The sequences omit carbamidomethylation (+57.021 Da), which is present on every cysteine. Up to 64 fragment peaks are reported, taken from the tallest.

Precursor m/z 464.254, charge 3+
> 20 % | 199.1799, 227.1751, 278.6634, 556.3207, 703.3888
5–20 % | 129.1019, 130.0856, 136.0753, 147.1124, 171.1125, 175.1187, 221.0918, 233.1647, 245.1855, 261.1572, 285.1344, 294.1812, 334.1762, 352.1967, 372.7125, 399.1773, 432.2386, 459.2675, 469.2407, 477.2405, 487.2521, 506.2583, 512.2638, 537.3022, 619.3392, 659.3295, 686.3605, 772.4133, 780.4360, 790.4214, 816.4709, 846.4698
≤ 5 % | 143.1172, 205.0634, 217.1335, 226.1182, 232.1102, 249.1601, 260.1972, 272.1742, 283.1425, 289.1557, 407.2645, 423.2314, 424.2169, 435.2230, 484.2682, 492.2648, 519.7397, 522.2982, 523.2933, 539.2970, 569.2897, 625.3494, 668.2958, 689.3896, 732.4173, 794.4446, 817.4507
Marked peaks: 233.1647 (a2), 129.1019 (y1-H2O), 506.2583 (y5), 147.1124 (y1), 659.3295 (b5), 261.1572 (b2), 772.4133 (b6), 130.0856 (y1-NH3), 846.4698 (y8), 619.3392 (y6), 435.2230 (y4), 732.4173 (y7), 492.2648 (y9^2+)
Peptide call: FIFHNIIASSNK [90%]
Modified residues: none; Calculated monoisotopic mass: 1389.7405 Da; Intensity explained: 16%; Bonds covered: 8 of 11; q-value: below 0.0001; Species: Saccharomyces cerevisiae; Precursor neutral mass: 1389.740 Da

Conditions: Organism(s): Saccharomyces cerevisiae. Recorded for this sample: method: Orbitrap Fusion Lumos, C-terminal FLAG tag dataset. Protein cleavage by trypsin.